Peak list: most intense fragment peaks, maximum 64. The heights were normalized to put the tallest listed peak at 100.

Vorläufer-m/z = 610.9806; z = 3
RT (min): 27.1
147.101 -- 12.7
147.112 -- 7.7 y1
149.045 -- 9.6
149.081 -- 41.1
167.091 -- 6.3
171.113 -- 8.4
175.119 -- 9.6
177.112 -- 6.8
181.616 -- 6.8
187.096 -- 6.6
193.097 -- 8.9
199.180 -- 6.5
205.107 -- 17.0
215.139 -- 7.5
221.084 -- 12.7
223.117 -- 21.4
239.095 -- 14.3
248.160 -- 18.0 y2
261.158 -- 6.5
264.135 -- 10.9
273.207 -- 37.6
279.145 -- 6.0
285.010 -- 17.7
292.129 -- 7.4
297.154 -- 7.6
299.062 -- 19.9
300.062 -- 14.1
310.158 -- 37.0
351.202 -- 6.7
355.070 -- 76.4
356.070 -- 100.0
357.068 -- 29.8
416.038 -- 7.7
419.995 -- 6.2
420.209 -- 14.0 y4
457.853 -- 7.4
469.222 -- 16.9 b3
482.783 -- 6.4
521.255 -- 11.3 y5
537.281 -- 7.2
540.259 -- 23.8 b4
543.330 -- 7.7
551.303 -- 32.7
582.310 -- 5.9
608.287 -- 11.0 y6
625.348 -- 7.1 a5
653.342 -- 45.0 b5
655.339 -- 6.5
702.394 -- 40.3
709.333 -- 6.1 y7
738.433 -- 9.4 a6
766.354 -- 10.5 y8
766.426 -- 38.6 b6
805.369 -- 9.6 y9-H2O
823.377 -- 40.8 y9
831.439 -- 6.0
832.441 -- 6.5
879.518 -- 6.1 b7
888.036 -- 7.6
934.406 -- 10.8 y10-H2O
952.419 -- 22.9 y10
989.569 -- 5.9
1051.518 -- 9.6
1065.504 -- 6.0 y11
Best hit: GGK(bio)AIIIEGGTSTGDTK
Certainty: 90%
Molecular formula: C77H131N21O28S; Monoisotopic mass: 1829.9193 Da; Backbone bonds with an ion: 13 of 16; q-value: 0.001; Precursor neutral mass: 1829.920 Da; Stretches of unproven order: G1-K3, G14-D15

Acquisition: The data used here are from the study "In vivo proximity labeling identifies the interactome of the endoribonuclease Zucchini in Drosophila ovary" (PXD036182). Material from Drosophila melanogaster was analysed. Sample details: material: ovary; extract: streptavidin-enriched biotinylated peptides. Protease used: trypsin. Acquisition details: instrument Orbitrap Eclipse, fragmentation HCD.